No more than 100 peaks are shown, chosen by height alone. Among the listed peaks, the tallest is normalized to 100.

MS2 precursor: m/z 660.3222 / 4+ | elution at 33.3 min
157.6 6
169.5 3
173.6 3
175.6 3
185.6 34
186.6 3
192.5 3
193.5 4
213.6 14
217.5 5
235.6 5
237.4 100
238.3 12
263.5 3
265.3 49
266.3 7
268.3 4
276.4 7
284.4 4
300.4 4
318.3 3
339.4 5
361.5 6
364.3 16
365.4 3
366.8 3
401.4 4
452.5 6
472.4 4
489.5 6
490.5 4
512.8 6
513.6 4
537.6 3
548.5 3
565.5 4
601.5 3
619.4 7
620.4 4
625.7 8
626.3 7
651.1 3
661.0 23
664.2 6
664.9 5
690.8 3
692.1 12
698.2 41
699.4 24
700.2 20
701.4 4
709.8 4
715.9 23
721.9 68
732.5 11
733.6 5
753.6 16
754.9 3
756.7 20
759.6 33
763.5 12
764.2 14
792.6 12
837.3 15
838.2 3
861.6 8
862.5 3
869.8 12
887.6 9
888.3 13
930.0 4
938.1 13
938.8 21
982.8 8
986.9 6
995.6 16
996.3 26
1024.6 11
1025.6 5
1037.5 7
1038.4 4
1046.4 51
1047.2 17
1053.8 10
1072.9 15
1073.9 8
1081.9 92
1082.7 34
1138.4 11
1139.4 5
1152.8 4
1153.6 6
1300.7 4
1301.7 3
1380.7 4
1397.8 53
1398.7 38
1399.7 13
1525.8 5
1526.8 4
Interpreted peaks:
m/z 237.4: a2
m/z 1081.9: y18²⁺
m/z 1397.8: y11
m/z 1046.4: y17²⁺
m/z 265.3: b2
m/z 1398.7: y11 M+1
m/z 699.4: y11²⁺
m/z 364.3: b3
m/z 995.6: y16²⁺
m/z 837.3: y13²⁺
m/z 1072.9: y18-H2O²⁺
m/z 938.1: y15²⁺
m/z 763.5: y12²⁺
m/z 1138.4: y19²⁺
m/z 732.5: y6
m/z 1024.6: y8
m/z 887.6: y14²⁺
m/z 861.6: y7
m/z 489.5: y4
m/z 1153.6: y9
m/z 361.5: y3
m/z 1025.6: y8 M+1
m/z 1525.8: y12
m/z 733.6: y6 M+1
m/z 1526.8: y12 M+1
m/z 472.4: y4-NH3
m/z 1300.7: y10
m/z 862.5: y7 M+1
m/z 1301.7: y10 M+1
m/z 548.5: b5
m/z 365.4: b3 M+1
Top candidate: TYVIATDTTFKPFEYENEKGER
Match probability: 0.99
PTMs: none | Molecular formula: C119H176N28O40 | Monoisotopic mass: 2637.2599 Da | Share of listed intensity explained: 46% | Neutral mass: 2637.260 Da

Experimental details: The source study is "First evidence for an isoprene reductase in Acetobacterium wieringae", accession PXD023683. An anaerobic enrichment culture dominated by Acetobacterium wieringae (with a minor Comamonas sp.) was grown on H2/bicarbonate with or without isoprene to find proteins involved in isoprene reduction to methylbutene. Label-free comparative metaproteomics of replicate cultures from both conditions was combined with metagenome-assembled genomes. Sample conditions: organism: enrichment culture (Acetobacterium wieringae and Comamonas sp.); material: cells; medium: H2/bicarbonate minimal medium; treatment: no isoprene; time: 10 days. Digestion enzyme: trypsin. Spectra were acquired by HCD fragmentation; the instrument was Orbitrap Fusion Lumos. Fragment masses are of low resolution, good to about 0.5 m/z.